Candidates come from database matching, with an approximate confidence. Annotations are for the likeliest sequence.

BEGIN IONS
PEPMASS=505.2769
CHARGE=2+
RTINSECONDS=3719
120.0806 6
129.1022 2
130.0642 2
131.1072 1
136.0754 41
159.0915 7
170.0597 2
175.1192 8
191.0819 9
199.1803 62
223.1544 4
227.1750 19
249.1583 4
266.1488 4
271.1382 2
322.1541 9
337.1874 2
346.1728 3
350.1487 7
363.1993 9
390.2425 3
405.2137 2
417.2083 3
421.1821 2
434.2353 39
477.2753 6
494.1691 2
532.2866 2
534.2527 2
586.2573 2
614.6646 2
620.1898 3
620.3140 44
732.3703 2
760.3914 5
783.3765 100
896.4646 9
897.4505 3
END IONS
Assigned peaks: 175.1192 [y1], 363.1993 [y3], 434.2353 [y4], 620.3140 [y5], 783.3765 [y6], 896.4646 [y7], 227.1750 [b2], 390.2425 [b3], 346.1728 [y3-17], 417.2083 [y4-17], 199.1803 [a2], 322.1541 [int. YW-28], 350.1487 [int. YW], 136.0754 [immonium Y], 159.0915 [immonium W]
Rank 1: LIYWASTR - 99%
Formula: C48H72N12O12 | Precursor error: -0.0 ppm | Intensity explained: 83% | Backbone bonds with an ion: 6 of 7 | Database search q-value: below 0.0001 | From protein: Immunoglobulin kappa variable 4-1 (IGKV4-1, P06312) | Position in protein: 73-80 | Cleavage: one end was not made by the enzyme | Stretches of unproven order: S6-T7

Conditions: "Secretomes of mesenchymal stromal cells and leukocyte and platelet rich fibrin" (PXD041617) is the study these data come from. The sample was prepared from Homo sapiens. Sample details: material: L-PRF conditioned medium; extract: conditioned medium, 3 kDa ultrafiltration. Protease: trypsin. Instrument used: LTQ Orbitrap Elite. Fragmentation used: HCD.